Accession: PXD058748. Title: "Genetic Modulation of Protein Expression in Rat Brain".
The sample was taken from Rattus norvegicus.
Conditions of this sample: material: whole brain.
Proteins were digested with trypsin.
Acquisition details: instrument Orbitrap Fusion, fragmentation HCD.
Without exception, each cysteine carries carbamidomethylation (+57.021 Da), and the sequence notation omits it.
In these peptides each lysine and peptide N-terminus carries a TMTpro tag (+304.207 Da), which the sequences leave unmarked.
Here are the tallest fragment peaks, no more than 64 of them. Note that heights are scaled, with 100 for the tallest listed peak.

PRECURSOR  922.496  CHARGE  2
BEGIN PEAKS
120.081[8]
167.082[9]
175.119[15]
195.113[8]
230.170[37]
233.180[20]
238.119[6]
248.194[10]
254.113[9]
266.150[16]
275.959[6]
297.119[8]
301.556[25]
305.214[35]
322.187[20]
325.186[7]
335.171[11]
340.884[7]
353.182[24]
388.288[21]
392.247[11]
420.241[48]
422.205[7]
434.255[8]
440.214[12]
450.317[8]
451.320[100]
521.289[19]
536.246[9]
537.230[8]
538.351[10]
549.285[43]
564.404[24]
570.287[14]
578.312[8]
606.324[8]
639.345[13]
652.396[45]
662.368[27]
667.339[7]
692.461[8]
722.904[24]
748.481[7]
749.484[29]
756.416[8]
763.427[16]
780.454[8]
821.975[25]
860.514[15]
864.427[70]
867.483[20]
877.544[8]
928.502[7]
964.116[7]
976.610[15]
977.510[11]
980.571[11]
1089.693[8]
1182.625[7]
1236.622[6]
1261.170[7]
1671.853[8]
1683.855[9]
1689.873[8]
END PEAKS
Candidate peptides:
1. DELSDISQGGSK (almost certain)
PTMs: only the fixed ones
Monoisotopic mass: 1842.9820 Da
Explained intensity: 45%
Neutral mass: 1842.977 Da
Order not fixed by the main ion series: S4-D5
Peak assignments: {"tag ion": 305.214, "a1": 392.247, "b1": 420.241, "y1": 451.320, "a2": 521.289, "y2": 538.351, "b2": 549.285, "y4": 652.396, "b3": 662.368, "y5-NH3": 763.427, "y5": 780.454, "b5": 864.427, "y6": 867.483, "b6": 977.510, "y7": 980.571, "y9": 1182.625}